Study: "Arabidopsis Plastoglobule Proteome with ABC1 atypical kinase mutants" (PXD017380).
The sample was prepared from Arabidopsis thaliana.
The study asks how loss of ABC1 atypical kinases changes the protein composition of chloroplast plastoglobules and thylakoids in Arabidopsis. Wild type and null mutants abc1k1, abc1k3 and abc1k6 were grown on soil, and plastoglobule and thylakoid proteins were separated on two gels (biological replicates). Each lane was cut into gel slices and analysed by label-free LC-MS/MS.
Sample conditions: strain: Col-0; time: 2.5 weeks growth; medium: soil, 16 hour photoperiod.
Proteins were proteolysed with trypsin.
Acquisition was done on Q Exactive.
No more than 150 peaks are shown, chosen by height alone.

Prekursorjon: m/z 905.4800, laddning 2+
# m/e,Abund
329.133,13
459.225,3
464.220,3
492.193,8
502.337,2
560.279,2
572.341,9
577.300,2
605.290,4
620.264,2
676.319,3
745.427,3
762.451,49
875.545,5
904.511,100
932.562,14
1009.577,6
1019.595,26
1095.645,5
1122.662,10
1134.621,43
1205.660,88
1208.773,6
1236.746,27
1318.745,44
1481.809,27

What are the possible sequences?
1) AEQYLADSGIPYTIIR | 99%

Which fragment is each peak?
502.337 = y4 | 745.427 = y6-NH3 | 762.451 = y6 | 875.545 = y7 | 932.562 = y8 | 1019.595 = y9 | 1134.621 = y10 | 1205.660 = y11 | 1318.745 = y12 | 1481.809 = y13